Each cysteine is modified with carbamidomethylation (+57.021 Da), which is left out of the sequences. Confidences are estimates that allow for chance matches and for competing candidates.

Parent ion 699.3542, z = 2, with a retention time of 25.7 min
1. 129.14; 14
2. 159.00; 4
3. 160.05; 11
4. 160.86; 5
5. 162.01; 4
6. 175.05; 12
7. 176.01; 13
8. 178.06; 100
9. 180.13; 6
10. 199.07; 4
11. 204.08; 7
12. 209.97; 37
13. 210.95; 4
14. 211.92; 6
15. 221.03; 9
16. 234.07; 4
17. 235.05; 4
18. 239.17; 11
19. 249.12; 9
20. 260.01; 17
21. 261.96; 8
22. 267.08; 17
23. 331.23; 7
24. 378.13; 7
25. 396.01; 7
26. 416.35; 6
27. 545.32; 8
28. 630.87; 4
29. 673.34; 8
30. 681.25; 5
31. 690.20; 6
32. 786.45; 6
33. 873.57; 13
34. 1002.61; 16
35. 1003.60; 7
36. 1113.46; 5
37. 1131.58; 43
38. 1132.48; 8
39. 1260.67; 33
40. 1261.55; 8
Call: HEEESLKEQLR
Probability correct: 0.99
Calculated mass: 1396.6947 Da
Precursor mass error: -0.6 ppm
Matched intensity: 45%
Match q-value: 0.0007
Neutral mass: 1396.694 Da
Termini: one end was not made by the enzyme
Residues whose order the peaks leave open: Q9-L10
What each peak is:
* 175.05 = y1
* 239.17 = a2
* 249.12 = b2-H2O
* 267.08 = b2
* 378.13 = b3-H2O
* 396.01 = b3
* 416.35 = y3
* 545.32 = y4
* 630.87 = y10^2
* 673.34 = y5
* 786.45 = y6
* 873.57 = y7
* 1002.61 = y8
* 1003.60 = y8 isotope
* 1113.46 = y9-H2O
* 1131.58 = y9
* 1132.48 = y9 isotope
* 1260.67 = y10
* 1261.55 = y10 isotope

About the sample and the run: Proteolysis was carried out with trypsin. Fragmentation used: HCD. Low-resolution MS/MS; allow 0.5 m/z on fragment masses.